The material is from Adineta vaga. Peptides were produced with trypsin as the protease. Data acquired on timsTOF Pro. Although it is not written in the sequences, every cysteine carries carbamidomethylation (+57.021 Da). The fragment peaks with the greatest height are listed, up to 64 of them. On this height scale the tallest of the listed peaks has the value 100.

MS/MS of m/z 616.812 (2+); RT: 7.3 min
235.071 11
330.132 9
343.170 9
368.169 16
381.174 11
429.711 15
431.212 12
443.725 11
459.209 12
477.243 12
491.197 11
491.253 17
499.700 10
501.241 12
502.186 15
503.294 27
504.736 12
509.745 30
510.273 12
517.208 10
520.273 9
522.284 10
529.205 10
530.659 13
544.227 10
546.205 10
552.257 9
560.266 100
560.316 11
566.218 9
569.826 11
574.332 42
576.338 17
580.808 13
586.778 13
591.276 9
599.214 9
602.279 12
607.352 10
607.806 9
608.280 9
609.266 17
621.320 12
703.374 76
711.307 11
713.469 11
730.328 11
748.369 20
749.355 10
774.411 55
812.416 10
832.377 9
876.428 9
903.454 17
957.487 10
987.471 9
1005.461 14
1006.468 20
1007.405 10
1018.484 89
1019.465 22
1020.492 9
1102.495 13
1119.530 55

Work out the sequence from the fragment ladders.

Charge 2+ and m/z 616.812 put the neutral mass of the precursor at 1231.609 Da.

y series from the C-terminal end, starting value H2O + H+ (19.018):
y ion 503.294: +484.276 = a gap of unknown composition
y ion 574.332: +71.038 = A
y ion 703.374: +129.042 = E
y ion 774.411: +71.037 = A
y ion 903.454: +129.043 = E
y ion 1018.484: +115.030 = D
y ion 1119.530: +101.046 = T
What remains between the final y ion and the whole peptide (MH+)? 113.09 = L/I

b ions, from the N-terminus, starting at a proton (1.007):
b ion 459.209: +458.202 = a gap of unknown composition
b ion 730.328: +271.119 = possibly D + R (order not shown)
b ion 987.471: +257.143 = possibly E + K, or R + T (order not shown)
Last b ion to MH+ minus water: 227.14 = possibly A + R, or L/I + N, or Q + V (order not shown)

Together the steps give LTDEAEA<gap 257.143><gap 227.14>, with each open stretch written as its mass. Each L may be isoleucine.

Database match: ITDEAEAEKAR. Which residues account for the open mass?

- EK: calculated 257.138, observed 257.143
- AR: calculated 227.138, observed 227.14
The peptide's calculated mass is 1231.604 Da.

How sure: 99%
Annotated peaks:
mz,ion
560.266,y10++
1018.484,y9
703.374,y6
774.411,y7
1119.530,y10
574.332,y5
509.745,y9++
503.294,y4
903.454,y8
1102.495,y10-NH3
431.212,a4
459.209,b4
730.328,b7
987.471,b9
330.132,int. EAE
607.806,precursor-H2O++